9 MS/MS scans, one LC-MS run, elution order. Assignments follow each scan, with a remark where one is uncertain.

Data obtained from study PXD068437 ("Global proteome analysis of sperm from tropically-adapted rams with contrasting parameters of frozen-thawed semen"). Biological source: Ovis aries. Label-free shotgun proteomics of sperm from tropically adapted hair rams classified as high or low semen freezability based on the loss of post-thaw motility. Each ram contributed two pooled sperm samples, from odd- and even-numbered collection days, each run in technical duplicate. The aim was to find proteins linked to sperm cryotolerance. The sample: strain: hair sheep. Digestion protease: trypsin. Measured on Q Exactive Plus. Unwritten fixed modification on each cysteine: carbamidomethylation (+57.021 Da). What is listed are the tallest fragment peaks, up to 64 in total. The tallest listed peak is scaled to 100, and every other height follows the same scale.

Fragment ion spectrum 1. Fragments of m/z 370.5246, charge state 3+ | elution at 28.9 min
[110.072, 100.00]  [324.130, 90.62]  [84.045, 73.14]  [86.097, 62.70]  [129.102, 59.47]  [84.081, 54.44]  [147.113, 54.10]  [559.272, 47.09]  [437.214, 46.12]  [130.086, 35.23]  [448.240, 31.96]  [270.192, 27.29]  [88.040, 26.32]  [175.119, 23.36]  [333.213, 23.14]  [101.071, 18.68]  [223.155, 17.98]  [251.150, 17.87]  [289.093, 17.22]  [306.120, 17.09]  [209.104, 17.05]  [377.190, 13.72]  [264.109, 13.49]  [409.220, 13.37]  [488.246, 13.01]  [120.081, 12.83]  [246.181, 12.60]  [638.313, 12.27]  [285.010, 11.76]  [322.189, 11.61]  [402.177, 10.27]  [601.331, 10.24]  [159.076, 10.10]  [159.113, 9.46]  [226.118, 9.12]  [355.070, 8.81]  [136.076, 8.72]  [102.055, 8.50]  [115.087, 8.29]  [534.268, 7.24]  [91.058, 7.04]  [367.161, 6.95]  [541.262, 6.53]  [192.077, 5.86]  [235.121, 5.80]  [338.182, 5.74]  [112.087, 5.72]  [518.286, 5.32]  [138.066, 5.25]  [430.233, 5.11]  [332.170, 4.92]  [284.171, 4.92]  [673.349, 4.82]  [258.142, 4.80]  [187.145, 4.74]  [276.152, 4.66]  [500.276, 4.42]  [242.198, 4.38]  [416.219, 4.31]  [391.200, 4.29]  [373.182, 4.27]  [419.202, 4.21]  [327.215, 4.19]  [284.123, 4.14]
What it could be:
1) N[+0.9840]AHLPQDSVK - high, 98%
Neutral mass: 1108.552 Da
Peaks accounted for: y1 147.113, y2 246.181, y3 333.213, y4 448.240, y6 673.349, b3 324.130, b4 437.214, b5 534.268, y1-H2O 129.102, y1-NH3 130.086, y4-H2O 430.233, y5-NH3 559.272, b3-H2O 306.120, b4-H2O 419.202, a1 88.040, a2 159.076, a4 409.220, int(AH) 209.104, int(HL-CO) 223.155, int(PQ) 226.118, int(HL) 251.150, int(AHL) 322.189, Q-NH3 immonium 84.045, K-NH3 immonium 84.081, L/I immonium 86.097, Q immonium 101.071, H immonium 110.072

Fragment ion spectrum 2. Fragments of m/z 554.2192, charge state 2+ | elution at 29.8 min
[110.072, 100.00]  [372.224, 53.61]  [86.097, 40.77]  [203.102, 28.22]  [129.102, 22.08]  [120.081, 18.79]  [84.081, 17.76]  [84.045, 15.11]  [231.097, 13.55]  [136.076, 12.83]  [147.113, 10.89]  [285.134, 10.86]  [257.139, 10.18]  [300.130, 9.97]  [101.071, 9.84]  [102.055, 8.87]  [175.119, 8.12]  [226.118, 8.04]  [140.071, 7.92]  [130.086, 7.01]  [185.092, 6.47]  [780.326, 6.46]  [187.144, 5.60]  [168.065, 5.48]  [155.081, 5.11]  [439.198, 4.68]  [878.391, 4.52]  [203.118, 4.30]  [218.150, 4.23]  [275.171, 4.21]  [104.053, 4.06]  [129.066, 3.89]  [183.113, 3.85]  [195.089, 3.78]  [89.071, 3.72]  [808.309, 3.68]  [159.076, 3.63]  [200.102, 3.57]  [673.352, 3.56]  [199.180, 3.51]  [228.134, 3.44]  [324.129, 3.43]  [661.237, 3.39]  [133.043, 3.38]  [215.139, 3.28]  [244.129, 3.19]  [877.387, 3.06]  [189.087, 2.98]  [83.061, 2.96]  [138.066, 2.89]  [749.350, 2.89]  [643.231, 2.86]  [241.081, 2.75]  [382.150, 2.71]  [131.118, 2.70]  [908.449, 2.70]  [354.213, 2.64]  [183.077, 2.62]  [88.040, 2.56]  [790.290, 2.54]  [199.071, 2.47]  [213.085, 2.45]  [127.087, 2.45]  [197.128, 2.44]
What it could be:
1) HFDCTFHGS - very low, 30%
Neutral mass: 1106.424 Da
Peaks accounted for: y3 300.130, b2 285.134, b5 661.237, b6 808.309, y1-H2O 88.040, b3-H2O 382.150, b5-H2O 643.231, b6-H2O 790.290, a2 257.139, H immonium 110.072, F immonium 120.081, C(cam) immonium 133.043

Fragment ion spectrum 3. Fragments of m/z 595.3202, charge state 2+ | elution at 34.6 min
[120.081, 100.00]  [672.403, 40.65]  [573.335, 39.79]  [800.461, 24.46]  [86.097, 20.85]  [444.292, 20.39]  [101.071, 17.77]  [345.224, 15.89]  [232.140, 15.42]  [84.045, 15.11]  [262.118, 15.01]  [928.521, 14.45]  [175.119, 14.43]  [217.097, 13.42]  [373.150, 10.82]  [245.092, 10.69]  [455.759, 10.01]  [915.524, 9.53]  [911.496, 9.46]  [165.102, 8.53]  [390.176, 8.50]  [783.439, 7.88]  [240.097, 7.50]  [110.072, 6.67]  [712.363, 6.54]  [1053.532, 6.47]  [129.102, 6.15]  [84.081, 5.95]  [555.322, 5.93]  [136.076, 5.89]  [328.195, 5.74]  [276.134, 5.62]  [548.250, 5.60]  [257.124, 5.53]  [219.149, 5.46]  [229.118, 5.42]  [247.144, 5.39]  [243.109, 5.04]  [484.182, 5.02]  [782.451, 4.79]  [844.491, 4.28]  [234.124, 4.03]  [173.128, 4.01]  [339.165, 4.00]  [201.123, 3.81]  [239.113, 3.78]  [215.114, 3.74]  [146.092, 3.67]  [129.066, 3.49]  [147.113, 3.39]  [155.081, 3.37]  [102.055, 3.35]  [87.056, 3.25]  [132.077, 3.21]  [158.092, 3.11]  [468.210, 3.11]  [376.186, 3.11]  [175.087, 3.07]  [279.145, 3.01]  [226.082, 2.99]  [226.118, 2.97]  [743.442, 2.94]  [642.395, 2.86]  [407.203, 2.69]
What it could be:
1) FNQQVEVLGR - high, 99%
Species: Ovis aries | Neutral mass: 1188.626 Da
Peaks accounted for: y1 175.119, y2 232.140, y3 345.224, y4 444.292, y5 573.335, y6 672.403, y7 800.461, y8 928.521, b2 262.118, b3 390.176, y1-NH3 158.092, y2-NH3 215.114, y3-NH3 328.195, y5-H2O 555.322, y7-H2O 782.451, y7-NH3 783.439, y8-NH3 911.496, y8-H2O^2 455.759, b2-NH3 245.092, b3-NH3 373.150, a2 234.124, int(VE-CO) 201.123, int(VE) 229.118, int(NQ) 243.109, int(QQ) 257.124, E-H2O immonium 84.045, L/I immonium 86.097, N immonium 87.056, Q immonium 101.071, E immonium 102.055, F immonium 120.081

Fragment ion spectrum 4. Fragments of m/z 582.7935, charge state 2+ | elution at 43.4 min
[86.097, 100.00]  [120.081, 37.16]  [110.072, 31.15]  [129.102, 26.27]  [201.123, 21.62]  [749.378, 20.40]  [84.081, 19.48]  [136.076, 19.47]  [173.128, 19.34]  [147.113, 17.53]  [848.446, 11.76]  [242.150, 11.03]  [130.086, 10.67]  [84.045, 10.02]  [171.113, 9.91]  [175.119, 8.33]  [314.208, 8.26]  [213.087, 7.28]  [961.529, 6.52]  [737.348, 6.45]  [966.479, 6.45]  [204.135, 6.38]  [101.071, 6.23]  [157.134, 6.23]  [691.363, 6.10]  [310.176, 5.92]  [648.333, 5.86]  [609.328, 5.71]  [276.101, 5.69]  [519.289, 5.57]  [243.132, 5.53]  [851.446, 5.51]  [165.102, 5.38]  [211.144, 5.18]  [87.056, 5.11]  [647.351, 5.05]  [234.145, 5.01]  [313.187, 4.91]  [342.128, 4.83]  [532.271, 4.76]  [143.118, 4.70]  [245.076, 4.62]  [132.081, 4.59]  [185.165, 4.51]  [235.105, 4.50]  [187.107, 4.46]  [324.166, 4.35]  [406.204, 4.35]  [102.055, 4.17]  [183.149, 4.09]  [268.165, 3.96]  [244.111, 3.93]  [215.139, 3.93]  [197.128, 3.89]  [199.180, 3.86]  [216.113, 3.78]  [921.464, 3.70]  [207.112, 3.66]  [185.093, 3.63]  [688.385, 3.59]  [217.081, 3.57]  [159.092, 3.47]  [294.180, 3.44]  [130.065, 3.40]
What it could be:
1) TPDELADLYK - fairly high, 90%
Neutral mass: 1163.572 Da
Peaks accounted for: y1 147.113, y2 310.176, y5 609.328, y7 851.446, y8 966.479, y9^2 532.271, y1-H2O 129.102, y1-NH3 130.086, a2 171.113, int(PDE) 342.128, E-H2O immonium 84.045, K-NH3 immonium 84.081, L/I immonium 86.097, E immonium 102.055, Y immonium 136.076

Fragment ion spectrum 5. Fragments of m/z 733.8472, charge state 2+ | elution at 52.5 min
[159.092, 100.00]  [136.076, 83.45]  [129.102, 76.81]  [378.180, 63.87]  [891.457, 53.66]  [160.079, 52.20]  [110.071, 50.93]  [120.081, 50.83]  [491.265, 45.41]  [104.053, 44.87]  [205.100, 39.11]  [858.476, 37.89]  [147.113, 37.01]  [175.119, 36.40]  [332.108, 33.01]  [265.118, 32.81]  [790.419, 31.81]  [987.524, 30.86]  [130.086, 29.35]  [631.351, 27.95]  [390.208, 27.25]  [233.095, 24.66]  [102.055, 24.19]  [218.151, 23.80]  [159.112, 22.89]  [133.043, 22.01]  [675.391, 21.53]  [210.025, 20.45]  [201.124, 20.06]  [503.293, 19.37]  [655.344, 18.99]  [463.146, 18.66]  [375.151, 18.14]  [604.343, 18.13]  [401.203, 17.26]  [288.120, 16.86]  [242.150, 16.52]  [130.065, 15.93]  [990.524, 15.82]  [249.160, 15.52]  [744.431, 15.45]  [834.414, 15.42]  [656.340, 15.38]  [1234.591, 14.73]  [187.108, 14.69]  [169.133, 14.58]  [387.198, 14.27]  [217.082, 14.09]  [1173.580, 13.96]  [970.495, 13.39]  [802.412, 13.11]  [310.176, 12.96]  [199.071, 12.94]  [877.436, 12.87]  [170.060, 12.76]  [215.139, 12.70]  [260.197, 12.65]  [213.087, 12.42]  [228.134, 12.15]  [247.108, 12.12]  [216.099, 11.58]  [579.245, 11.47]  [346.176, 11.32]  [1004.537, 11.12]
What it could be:
1) MTDDLTDAIICAK - high, 99%
Species: Ovis aries | Neutral mass: 1465.680 Da
Peaks accounted for: y1 147.113, y2 218.151, y3 378.180, y4 491.265, y5 604.343, y6 675.391, y7 790.419, y8 891.457, y9 1004.537, y11 1234.591, b2 233.095, b4 463.146, y1-H2O 129.102, y1-NH3 130.086, y2-NH3 201.124, y7-NH3^2 387.198, y9-NH3 987.524, a2 205.100, int(TDA) 288.120, int(TDD) 332.108, int(LTDA) 401.203, M immonium 104.053, C(cam) immonium 133.043

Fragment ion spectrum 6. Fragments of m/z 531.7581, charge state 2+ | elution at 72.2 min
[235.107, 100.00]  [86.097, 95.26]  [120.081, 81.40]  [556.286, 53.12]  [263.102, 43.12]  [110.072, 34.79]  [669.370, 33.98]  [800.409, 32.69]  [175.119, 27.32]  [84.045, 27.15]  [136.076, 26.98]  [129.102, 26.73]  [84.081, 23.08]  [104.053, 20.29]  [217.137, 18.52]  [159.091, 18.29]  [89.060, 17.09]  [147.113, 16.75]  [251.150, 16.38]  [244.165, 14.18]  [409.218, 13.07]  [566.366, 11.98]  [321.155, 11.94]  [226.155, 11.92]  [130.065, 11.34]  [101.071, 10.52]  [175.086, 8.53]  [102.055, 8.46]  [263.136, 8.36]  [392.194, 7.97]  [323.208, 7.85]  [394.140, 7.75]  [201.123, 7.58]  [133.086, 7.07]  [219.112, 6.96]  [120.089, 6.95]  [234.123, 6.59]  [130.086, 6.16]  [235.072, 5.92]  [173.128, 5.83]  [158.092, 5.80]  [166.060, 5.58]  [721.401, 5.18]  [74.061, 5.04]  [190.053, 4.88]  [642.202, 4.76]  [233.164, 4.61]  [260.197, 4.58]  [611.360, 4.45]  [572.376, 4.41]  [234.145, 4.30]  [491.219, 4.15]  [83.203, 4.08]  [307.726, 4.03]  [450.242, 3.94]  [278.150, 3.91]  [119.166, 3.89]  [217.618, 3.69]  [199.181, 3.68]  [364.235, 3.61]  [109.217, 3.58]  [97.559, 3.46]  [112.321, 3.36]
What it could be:
1) DFMIFAYR - high, 99%
Neutral mass: 1061.502 Da
Peaks accounted for: y1 175.119, y3 409.218, y4 556.286, y5 669.370, y6 800.409, b2 263.102, b3 394.140, y1-NH3 158.092, y2-NH3 321.155, y3-NH3 392.194, a2 235.107, int(FA) 219.112, L/I immonium 86.097, M immonium 104.053, F immonium 120.081, Y immonium 136.076

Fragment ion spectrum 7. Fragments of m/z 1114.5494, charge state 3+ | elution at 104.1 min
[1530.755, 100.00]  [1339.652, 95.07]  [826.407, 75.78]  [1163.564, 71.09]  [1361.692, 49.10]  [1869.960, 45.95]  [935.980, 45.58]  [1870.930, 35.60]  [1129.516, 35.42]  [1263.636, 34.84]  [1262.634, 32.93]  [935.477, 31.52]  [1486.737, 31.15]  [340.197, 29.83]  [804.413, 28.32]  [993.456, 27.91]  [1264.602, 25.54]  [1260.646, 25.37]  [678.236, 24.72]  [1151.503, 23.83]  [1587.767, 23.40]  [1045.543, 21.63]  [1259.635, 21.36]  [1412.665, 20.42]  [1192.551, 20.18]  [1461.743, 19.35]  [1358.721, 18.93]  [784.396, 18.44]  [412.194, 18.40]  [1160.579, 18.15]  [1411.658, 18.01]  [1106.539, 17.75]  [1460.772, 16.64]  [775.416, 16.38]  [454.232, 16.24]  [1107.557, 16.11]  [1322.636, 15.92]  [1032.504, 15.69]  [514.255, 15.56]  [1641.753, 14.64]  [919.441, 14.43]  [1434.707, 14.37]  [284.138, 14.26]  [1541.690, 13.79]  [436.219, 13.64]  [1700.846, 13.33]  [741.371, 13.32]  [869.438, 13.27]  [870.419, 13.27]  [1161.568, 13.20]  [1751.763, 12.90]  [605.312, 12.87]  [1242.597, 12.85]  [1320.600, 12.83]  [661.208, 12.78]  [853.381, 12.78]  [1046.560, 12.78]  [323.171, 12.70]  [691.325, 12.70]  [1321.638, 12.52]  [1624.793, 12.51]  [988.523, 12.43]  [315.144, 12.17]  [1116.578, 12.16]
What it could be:
1) DDFDNAYFTLLGVPNKPLQCLDITETGQR with an M+1 precursor - fairly high, 85%
Species: Ovis aries | Neutral mass: 3340.626 Da (M+1 peak)
Peaks accounted for: y6 691.325, y7 804.413, y8 919.441, y10 1192.551, y11 1320.600, y13 1530.755, y16 1869.960, y16^2 935.477, b6 678.236, y24-H2O^2 1358.721, b6-NH3 661.208, int(PNK) 340.197, y16^2+i 935.980

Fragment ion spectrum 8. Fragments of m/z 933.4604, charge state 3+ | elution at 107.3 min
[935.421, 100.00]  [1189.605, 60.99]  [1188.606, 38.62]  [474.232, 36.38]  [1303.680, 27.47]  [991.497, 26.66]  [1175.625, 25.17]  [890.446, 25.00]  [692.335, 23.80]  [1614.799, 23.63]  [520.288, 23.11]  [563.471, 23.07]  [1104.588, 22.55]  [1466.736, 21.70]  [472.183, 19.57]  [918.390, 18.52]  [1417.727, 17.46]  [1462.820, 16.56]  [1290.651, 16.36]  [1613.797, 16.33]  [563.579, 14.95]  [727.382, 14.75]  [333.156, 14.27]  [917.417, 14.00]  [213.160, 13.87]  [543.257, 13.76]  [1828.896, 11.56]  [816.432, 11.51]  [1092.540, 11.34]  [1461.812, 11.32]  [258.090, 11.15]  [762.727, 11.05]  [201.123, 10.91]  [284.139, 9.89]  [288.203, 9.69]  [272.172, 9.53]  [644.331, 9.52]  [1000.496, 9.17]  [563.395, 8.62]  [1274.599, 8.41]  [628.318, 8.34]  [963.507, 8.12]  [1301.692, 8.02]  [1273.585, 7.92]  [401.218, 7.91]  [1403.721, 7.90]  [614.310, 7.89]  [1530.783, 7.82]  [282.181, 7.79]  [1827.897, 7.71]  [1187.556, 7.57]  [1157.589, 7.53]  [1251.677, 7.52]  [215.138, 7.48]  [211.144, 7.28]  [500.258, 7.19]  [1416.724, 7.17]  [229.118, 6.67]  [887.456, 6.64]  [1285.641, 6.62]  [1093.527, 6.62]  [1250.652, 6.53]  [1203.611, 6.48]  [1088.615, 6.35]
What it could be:
1) VISADQPCVDVFYQALTYVQTSHR with an M+1 precursor - high, 99%
Neutral mass: 2797.359 Da (M+1 peak)
Peaks accounted for: y4 500.258, y5 628.318, y6 727.382, y7 890.446, y8 991.497, y9 1104.588, y10 1175.625, y11 1303.680, y12 1466.736, y13 1613.797, y15 1827.897, y18^2 1092.540, b2 213.160, b6 614.310, y10-H2O 1157.589, y11-H2O 1285.641, b3-H2O 282.181, int(PCVD) 472.183, y13+i 1614.799, y15+i 1828.896

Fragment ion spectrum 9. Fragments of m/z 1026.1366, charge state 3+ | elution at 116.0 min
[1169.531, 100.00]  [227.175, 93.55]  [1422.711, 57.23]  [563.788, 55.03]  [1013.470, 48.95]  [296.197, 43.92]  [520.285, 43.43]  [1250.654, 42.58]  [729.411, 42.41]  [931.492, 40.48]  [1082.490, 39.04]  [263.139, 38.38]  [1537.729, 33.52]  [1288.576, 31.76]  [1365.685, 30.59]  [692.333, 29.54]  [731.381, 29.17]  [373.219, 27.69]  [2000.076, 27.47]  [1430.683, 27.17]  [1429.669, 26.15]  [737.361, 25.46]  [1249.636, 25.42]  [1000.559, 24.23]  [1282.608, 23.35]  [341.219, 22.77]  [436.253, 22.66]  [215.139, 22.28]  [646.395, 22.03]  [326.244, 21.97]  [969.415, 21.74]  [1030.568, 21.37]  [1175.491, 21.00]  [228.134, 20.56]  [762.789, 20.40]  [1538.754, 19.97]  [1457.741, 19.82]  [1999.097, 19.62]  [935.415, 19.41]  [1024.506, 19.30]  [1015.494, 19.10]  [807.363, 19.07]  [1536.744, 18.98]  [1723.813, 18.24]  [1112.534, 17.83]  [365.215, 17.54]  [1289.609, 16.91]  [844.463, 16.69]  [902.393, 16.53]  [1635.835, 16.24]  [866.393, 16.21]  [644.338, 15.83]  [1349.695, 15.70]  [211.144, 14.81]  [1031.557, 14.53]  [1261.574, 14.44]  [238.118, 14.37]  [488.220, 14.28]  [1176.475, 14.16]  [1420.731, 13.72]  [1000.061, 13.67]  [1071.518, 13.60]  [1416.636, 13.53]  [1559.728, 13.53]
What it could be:
1) GCEDNRVASWLQTEFLSFQDGDFPTR with an M+1 precursor - high, 99%
Neutral mass: 3075.388 Da (M+1 peak)
Peaks accounted for: y3 373.219, y4 520.285, y6 692.333, y7 807.363, y8 935.415, y9 1082.490, y10 1169.531, y11 1282.608, y12 1429.669, b8 902.393, b10 1175.491, b11 1288.576, b12 1416.636, y12+i 1430.683